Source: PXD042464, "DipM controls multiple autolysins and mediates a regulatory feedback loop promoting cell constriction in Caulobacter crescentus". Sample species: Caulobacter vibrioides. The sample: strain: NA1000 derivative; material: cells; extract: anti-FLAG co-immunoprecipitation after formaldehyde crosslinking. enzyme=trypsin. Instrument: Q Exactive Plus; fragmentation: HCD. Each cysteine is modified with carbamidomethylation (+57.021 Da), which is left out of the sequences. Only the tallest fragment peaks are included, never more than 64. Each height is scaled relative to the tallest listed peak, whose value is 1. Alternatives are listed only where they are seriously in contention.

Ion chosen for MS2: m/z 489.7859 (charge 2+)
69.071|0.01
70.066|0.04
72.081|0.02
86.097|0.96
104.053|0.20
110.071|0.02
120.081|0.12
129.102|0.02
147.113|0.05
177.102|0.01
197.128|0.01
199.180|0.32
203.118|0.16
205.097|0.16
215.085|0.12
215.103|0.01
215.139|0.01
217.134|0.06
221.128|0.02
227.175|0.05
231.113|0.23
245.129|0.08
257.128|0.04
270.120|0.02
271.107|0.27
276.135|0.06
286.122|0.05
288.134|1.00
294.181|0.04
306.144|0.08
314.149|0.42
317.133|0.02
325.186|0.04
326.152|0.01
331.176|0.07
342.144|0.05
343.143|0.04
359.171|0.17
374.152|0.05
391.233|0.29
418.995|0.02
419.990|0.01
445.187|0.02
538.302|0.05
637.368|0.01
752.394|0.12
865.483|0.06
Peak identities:
immonium P	70.066
immonium V	72.081
immonium L/I	86.097
immonium F	120.081
y_1-H2O	129.102
y_1	147.113
a_2	199.180
b_2	227.175
y_2	294.181
y_3	391.233
y_4	538.302
y_5	637.368
y_6	752.394
y_7	865.483
Sequence: IIDVFPFK [almost certain]
PTMs: none
Mass error: -1.4 ppm
Intensity explained: 38%
Bond coverage: 7 of 7
Protein: DNA topoisomerase 4 subunit A (parC, O54478)
Residues: 611-618
Organism: Caulobacter vibrioides